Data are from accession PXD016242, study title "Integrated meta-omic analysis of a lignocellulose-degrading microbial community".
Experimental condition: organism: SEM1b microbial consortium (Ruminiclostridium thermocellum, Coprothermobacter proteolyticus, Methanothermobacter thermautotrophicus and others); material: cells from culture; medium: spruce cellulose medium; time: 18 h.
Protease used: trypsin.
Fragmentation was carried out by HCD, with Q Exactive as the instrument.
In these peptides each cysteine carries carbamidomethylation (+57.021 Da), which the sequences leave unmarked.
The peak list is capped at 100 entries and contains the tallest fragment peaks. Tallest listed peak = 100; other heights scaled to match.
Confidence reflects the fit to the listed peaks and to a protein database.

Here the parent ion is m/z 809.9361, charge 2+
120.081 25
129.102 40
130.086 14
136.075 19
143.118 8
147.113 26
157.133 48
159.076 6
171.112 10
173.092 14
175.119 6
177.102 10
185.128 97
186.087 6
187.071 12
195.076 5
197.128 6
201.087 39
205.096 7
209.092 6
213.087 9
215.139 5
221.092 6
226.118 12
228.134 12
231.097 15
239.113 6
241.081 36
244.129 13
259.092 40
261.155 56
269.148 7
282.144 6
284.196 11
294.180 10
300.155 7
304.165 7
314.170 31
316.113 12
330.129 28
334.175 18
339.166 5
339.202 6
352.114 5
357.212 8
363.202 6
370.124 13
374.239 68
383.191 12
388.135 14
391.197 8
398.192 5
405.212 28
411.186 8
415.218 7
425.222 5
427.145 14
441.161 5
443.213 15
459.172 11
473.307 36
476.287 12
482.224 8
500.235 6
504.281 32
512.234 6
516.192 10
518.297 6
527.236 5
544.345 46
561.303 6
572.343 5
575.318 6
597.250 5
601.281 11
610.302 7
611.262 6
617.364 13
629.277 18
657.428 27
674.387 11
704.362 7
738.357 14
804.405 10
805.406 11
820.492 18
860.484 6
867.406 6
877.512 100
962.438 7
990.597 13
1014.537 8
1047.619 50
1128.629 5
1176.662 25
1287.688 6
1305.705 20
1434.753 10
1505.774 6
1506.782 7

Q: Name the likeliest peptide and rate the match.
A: IAEEEGIGYIAVLNK
Match confidence: 0.99

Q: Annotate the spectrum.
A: 147.113 y1 +K | 261.155 y2 +N | 374.239 y3 +L | 473.307 y4 +V | 544.345 y5 +A | 657.428 y6 +I | 820.492 y7 +Y | 877.512 y8 +G | 990.597 y9 +I | 1047.619 y10 +G | 1176.662 y11 +E | 1305.705 y12 +E | 1434.753 y13 +E | 1505.774 y14 +A | 185.128 b2 +IA | 314.170 b3 +E | 443.213 b4 +E | 629.277 b6 +EG | 962.438 b9 +IGY | 129.102 y1-H2O | 130.086 y1-NH3 | 244.129 y2-NH3 | 357.212 y3-NH3 | 860.484 y8-NH3 | 1287.688 y12-H2O | 611.262 b6-H2O | 157.133 a2 | 415.218 a4 | 601.281 a6 | 143.118 internal GI-CO | 159.076 internal EG-CO | 171.112 internal GI | 173.092 internal AE-CO | 187.071 internal EG | 201.087 internal AE | 221.092 internal GY | 228.134 internal LN | 231.097 internal EE-CO | 241.081 internal EE-H2O | 259.092 internal EE | 282.144 internal EGI-H2O | 284.196 internal IAV | 300.155 internal EGI | 316.113 internal EEG | 330.129 internal AEE | 334.175 internal IGY | 370.124 internal EEE-H2O | 388.135 internal EEE | 391.197 internal GIGY | 405.212 internal GYIA | 459.172 internal AEEE | 136.075 immonium Y | 1506.782 y14 isotope
Apparently also in the isolation window: GFVYVHTPIITGSDAEGAGQMFK, charge 3, m/z 809.07; its peaks: 205.096 b2 | 294.180 y2 | 304.165 b3 | 425.222 y3 | 610.302 y5 | 738.357 y7 | 804.405 b7 | 867.406 y8 | 1014.537 b9